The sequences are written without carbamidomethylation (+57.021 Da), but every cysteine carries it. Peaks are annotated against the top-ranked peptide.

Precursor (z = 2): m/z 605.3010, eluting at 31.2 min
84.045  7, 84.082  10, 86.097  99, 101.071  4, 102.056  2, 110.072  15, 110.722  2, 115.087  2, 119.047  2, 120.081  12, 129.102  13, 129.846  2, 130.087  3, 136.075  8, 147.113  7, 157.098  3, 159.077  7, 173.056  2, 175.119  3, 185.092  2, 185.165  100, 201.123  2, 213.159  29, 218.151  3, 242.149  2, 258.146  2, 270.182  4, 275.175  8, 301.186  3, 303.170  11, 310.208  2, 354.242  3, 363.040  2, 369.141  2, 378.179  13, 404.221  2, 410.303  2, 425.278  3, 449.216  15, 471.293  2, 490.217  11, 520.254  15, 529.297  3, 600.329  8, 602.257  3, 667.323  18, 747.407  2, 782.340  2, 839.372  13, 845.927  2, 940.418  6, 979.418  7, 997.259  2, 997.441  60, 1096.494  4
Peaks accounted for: imm(K-NH3) = 84.082 | imm(L/I) = 86.097 | imm(F) = 120.081 | y1-H2O = 129.102 | y1-NH3 = 130.087 | y1 = 147.113 | internal VG = 157.098 | internal GT = 159.077 | internal GD = 173.056 | a2 = 185.165 | y2-NH3 = 201.123 | b2 = 213.159 | y2 = 218.151 | internal VGT = 258.146 | b3 = 270.182 | y3 = 378.179 | y4 = 449.216 | y10-H2O++ = 490.217 | y5 = 520.254 | y6 = 667.323 | y7 = 782.340 | y8 = 839.372 | y9 = 940.418 | y10-H2O = 979.418 | y10 = 997.441
Best hit: IVGTGDFAACAK
Chance of being right: 99%
Other candidates: nothing close
Mods: only the fixed ones; Bonds covered: 10 of 11; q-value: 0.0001; Protein: GDA1/CD39 (Nucleoside phosphatase) family protein (TGGT1_277720, S7V0B7); Organism: Toxoplasma gondii; Precursor neutral mass: 1208.587 Da

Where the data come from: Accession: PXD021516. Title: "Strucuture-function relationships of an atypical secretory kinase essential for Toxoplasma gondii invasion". Species sampled: Toxoplasma gondii GT1. Protease used: trypsin. MS used: Q Exactive Plus.